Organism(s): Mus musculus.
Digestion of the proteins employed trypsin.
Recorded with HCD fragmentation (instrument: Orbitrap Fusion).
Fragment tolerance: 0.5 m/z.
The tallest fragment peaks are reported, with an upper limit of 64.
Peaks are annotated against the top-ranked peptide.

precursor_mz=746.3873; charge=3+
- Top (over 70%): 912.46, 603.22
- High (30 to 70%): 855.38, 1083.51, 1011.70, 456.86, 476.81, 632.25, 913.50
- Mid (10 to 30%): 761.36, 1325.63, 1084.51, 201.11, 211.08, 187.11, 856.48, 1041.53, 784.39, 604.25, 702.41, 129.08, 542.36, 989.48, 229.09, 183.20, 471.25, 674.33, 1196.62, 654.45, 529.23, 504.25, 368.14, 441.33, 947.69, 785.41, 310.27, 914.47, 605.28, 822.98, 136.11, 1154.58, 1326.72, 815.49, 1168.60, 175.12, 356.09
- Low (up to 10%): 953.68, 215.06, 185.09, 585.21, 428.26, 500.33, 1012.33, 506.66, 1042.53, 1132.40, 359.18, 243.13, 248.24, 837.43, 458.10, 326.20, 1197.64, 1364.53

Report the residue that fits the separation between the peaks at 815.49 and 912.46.
They sit 96.97 apart, and that matches proline (P) (residue mass 97.05).

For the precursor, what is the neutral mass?
2236.140 Da. Working: subtract the proton mass 1.00728 from the m/z, then multiply by 3.

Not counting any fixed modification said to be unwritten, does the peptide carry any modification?
No, there is none to report.

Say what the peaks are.
129.08 y1-H2O; 185.09 b2; 248.24 y2; 326.20 b6-H2O++; 359.18 y3-H2O; 428.26 b8++; 456.86 y8++; 476.81 b9++; 542.36 b10++; 585.21 y5-H2O; 603.22 y5; 604.25 y5 isotope; 654.45 b12-H2O++; 702.41 y6; 784.39 b7; 785.41 b7 isotope; 815.49 y7; 837.43 b8-H2O; 855.38 b8; 856.48 b8 isotope; 912.46 y8; 1041.53 y9; 1042.53 y9 isotope; 1083.51 b10; 1084.51 b10 isotope; 1154.58 y10; 1196.62 b11; 1197.64 b11 isotope; 1325.63 b12; 1326.72 b12 isotope

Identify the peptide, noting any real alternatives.
1) LAARQEDAPMIEPLVPEETK: very strong

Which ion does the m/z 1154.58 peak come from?
The ion y10 accounts for m/z 1154.58: the last 10 residues (IEPLVPEETK), charge 1+.

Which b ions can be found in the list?
b2, b7, b8, b9, b10, b11 and b12.

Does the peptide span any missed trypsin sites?
The sequence shows 1: after R4.

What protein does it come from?
Band 4.1-like protein 3 (Epb41l3, Q9WV92), residues 605 to 624.